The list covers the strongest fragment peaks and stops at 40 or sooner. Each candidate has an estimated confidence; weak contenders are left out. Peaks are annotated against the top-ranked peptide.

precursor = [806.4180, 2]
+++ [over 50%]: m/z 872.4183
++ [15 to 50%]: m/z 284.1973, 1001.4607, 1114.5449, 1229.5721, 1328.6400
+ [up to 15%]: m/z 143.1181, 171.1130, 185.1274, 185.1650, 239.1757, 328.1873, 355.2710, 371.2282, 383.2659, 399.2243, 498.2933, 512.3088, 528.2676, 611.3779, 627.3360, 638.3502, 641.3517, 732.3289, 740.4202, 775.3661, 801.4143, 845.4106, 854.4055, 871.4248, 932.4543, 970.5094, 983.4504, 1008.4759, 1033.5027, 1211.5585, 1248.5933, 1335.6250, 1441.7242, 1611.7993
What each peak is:
y1+: 185.1274
y3+: 371.2282
y7+: 775.3661
y8+: 872.4183
y9+: 1001.4607
y10+: 1114.5449
y11+: 1229.5721
y13+: 1441.7242
b2+: 171.1130
b3+: 284.1973
b4+: 383.2659
b5+: 498.2933
b6+: 611.3779
b7+: 740.4202
b13+: 1328.6400
y8-H2O+: 854.4055
y9-H2O+: 983.4504
y11-H2O+: 1211.5585
a2+: 143.1181
a4+: 355.2710
LVD internal: 328.1873
Sequence: AVLVDLEPGTMDSVR[Label:13C(6)15N(4)]
Chance of being right: 0.99
Other candidates: none in contention
Modified residues: a heavy SILAC label on R15 | Molecular formula: C62[13C]6H116N14[15N]4O24S | Cleavages seen: 10 of 14 | Neutral mass: 1610.821 Da

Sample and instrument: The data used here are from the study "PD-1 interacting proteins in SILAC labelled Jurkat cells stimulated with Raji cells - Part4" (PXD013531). Sample: Homo sapiens. Sample details: strain: Jurkat T cells with heavy-labelled Raji B cells; material: PD-1-OST affinity-purified complexes from cell lysate; extract: Strep-Tactin affinity purification. Enzymatic digestion was performed using trypsin. Analysis was carried out on Orbitrap Fusion Lumos. Multiply charged fragments may be listed at their singly charged m/z, since the data were charge-deconvoluted.